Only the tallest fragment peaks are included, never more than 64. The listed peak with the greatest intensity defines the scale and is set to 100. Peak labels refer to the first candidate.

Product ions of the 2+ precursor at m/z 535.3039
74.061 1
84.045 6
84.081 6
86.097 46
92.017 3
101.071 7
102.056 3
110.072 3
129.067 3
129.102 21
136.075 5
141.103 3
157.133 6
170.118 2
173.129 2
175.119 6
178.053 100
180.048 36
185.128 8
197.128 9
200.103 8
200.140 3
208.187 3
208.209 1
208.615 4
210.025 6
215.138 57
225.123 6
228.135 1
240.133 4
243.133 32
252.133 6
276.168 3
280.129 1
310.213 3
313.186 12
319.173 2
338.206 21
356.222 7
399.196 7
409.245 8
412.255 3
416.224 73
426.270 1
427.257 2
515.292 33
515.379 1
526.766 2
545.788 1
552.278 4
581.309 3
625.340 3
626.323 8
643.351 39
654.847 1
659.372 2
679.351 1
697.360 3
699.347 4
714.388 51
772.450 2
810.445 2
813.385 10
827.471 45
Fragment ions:
175.119: y1
319.173: y3
416.224: y4
515.292: y5
643.351: y6
714.388: y7
827.471: y8
243.133: b2
427.257: b4
399.196: y4-NH3
625.340: y6-H2O
626.323: y6-NH3
697.360: y7-NH3
810.445: y8-NH3
225.123: b2-H2O
338.206: b3-H2O
409.245: b4-H2O
102.056: a1
215.138: a2
157.133: internal LA-CO
185.128: internal LA
197.128: internal VP
200.103: internal AQ
200.140: internal QV-CO
228.135: internal QV
313.186: internal LAQ
412.255: internal LAQV
426.270: internal ILAQ
84.045: E-H2O immonium
86.097: L/I immonium
101.071: Q immonium
Sequence: EILAQVPSGR
Confidence: near certain, 99%
Precursor mass error: +0.5 ppm; Share of listed intensity explained: 67%; From protein: 3-oxoacyl-[acyl-carrier-protein] reductase (RAM_25155, A0A9R0UA44); Organism: Amycolatopsis mediterranei; Observed mass: 1068.593 Da; Order not fixed by the main ion series: E1-I2, S8-G9

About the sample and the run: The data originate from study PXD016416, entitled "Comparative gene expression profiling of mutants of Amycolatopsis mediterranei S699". Sample: Amycolatopsis mediterranei S699. The sample: material: cells. Cleaved with trypsin. Tandem mass spectra were obtained on Q Exactive.